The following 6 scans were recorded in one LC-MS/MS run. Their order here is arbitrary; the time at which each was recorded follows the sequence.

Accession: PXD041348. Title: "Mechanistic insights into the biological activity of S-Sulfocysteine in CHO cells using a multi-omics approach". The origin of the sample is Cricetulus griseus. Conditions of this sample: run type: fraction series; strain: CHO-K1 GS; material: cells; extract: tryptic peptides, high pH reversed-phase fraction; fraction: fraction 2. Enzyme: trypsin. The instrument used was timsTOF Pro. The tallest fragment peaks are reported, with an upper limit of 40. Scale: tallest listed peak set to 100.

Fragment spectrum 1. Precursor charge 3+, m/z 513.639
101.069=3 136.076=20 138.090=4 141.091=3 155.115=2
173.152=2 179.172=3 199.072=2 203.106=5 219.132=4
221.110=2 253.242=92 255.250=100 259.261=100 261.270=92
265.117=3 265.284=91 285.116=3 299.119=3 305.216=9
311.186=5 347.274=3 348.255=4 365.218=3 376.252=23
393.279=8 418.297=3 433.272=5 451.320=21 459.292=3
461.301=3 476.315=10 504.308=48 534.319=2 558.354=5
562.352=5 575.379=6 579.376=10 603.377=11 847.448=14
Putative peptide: [+304.2071]-AQVEDLQK[+304.2071]
Certainty: 0.99
Competing matches: -
Fragment assignments: intact tag 305.216, a1 348.255, b1 376.252, y1 451.320, a2 476.315, b2 504.308, y2-17 562.352, a3 575.379, y2 579.376, b3 603.377, b5 847.448
Eluted at 78.0 min

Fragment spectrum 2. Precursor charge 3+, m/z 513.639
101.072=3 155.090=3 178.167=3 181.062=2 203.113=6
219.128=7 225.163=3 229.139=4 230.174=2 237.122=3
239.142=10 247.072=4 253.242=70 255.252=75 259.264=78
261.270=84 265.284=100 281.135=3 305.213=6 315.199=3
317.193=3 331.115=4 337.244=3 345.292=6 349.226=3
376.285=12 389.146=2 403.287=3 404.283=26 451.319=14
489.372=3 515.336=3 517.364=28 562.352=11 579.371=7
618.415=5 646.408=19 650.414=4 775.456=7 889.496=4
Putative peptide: [+304.2071]-VLEENAQK[+304.2071]
Certainty: 0.99
Competing matches: -
Fragment assignments: immonium Q 101.072, intact tag 305.213, y3-17(2+) 317.193, a1 376.285, b1 404.283, y1 451.319, a2 489.372, b2 517.364, y2-17 562.352, y2 579.371, a3 618.415, b3 646.408, y3 650.414, b4 775.456, b5 889.496
Eluted at 75.2 min

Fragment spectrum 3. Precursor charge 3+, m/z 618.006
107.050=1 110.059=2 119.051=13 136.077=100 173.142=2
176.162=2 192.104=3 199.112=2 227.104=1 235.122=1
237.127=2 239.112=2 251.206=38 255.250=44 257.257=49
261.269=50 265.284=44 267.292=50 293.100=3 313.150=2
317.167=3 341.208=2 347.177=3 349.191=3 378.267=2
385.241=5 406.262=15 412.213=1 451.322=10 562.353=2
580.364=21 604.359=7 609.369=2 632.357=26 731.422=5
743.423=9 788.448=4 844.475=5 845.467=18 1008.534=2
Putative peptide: [+304.2071]-TPEVGGYTYEK[+304.2071]
Certainty: 0.99
Competing matches: -
Fragment assignments: immonium Y 136.077, int(PE) 227.104, a1 378.267, b1 406.262, y1 451.322, y2-18 562.353, y2 580.364, a3 604.359, b3 632.357, b4 731.422, y3 743.423, b5 788.448, y4 844.475, b6 845.467, b7 1008.534
Eluted at 88.8 min

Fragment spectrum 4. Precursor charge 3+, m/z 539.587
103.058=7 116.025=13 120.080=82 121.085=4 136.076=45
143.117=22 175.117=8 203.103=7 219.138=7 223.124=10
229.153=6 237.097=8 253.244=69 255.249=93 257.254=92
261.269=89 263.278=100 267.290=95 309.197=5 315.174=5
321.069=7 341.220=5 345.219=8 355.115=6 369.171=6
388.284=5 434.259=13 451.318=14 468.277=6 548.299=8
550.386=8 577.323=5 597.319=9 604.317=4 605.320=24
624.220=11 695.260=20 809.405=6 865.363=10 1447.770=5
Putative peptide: [+304.2071]-ENGFGLAEC[+57.0215]C[+57.0215]R
Certainty: 0.99
Competing matches: -
Fragment assignments: immonium F 120.080, immonium F iso1 121.085, y1 175.117, b1 434.259, b2 548.299, a3 577.323, b3 605.320, y4 624.220, y5 695.260, b5 809.405, y7 865.363
Eluted at 78.6 min

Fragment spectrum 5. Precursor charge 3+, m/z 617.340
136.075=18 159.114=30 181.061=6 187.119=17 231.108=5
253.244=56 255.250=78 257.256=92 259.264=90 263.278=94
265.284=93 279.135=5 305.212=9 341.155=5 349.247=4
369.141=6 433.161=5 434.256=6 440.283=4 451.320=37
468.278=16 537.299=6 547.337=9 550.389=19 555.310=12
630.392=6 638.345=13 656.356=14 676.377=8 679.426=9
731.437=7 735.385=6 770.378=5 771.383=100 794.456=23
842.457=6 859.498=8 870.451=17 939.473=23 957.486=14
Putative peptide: [+304.2071]-YSTDVSVDEVK[+304.2071]
Certainty: 0.99
Competing matches: -
Fragment assignments: immonium Y 136.075, intact tag 305.212, a1 440.283, y1 451.320, b1 468.278, b2-18 537.299, y2 550.389, b2 555.310, b3-18 638.345, b3 656.356, y3 679.426, b4 771.383, y4 794.456, a5 842.457, b5 870.451, b6-18 939.473, b6 957.486
Eluted at 95.0 min

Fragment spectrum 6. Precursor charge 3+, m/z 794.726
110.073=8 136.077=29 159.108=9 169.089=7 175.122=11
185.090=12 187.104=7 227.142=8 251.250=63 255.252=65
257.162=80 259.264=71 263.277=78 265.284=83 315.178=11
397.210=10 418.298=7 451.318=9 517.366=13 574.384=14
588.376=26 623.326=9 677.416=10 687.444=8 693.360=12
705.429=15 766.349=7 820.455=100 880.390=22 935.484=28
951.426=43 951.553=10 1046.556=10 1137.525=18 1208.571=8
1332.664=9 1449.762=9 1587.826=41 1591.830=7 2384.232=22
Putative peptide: [+304.2071]-LVGMDPEQASVANQNDYAR
Certainty: 0.99
Competing matches: -
Fragment assignments: immonium Y 136.077, y1 175.122, b1 418.298, b2 517.366, b3 574.384, b4 705.429, y6 766.349, b5 820.455, y7 880.390, y8 951.426, b7 1046.556, y10 1137.525, y11 1208.571, b10 1332.664
Eluted at 104.1 min